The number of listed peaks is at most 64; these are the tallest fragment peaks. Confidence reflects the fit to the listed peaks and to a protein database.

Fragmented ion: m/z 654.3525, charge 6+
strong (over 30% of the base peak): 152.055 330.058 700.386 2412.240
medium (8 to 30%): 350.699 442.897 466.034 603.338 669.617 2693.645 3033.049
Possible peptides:
  GLLVDRPSETKTEEQGAPRPLHPPPPPPVQPPPHPR, low, 60%
Observed mass: 3920.071 Da
Fragment ions: y5 = 603.338 | y6 = 700.386 | y6++ = 350.699 | b22 = 2412.240

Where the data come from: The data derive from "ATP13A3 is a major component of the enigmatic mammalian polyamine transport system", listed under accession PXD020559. Species sampled: Cricetulus griseus. Sample conditions: strain: CHO cells; material: cells; extract: membrane fraction. Digestion enzyme: trypsin. What were the spectra measured on? Q Exactive HF. Fragment peaks have been charge-reduced to 1+ wherever their charge could be determined.